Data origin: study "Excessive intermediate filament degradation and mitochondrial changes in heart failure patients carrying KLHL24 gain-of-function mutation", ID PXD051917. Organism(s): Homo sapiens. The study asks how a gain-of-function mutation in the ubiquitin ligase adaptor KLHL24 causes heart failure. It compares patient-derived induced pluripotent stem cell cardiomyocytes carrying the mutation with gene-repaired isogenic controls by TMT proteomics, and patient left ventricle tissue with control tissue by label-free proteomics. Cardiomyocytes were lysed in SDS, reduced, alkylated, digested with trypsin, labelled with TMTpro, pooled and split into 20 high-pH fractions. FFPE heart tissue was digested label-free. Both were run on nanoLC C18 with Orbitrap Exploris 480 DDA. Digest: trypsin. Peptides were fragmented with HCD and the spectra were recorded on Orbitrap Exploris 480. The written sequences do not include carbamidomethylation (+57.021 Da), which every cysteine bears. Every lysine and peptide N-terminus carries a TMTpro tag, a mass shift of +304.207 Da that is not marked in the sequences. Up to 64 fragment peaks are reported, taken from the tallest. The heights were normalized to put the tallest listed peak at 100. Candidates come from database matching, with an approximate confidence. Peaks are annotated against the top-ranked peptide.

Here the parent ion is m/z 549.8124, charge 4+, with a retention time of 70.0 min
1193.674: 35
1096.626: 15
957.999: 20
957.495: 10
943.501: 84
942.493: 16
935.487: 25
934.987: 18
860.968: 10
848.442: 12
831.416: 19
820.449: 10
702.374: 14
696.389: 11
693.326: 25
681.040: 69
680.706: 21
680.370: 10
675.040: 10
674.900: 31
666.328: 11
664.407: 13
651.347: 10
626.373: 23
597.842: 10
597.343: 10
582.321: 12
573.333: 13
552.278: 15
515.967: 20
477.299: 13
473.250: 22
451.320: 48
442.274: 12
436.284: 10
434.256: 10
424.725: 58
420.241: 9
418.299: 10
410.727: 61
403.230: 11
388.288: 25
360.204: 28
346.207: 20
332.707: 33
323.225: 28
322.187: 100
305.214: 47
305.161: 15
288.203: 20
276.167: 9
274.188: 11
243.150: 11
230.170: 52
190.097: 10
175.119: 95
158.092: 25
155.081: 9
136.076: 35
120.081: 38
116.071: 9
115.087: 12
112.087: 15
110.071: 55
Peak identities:
| m/z | ion |
|---|---|
| 175.119 | y1 +R |
| 322.187 | y2 +F |
| 552.278 | y4 +TE |
| 651.347 | y5 +V |
| 626.373 | y8++ +PAK |
| 674.900 | y9++ +P |
| 360.204 | b3++ +REE |
| 848.442 | b4 +E |
| 424.725 | b4++ |
| 473.250 | b5++ +P |
| 515.967 | b8+++ +PAK |
| 158.092 | y1-NH3 |
| 305.161 | y2-NH3 |
| 573.333 | b2-NH3 |
| 702.374 | b3-NH3 |
| 831.416 | b4-NH3 |
| 820.449 | a4 |
| 112.087 | imm R-NH3 |
| 120.081 | imm F |
| 305.214 | cleaved tag |
Top candidate: REEEPPAKVTEFR, near certain
Formula: C85[13C]14H160N22[15N]4O29
Monoisotopic mass: 2195.2196 Da
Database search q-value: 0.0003
From protein: Titin (TTN, Q8WZ42)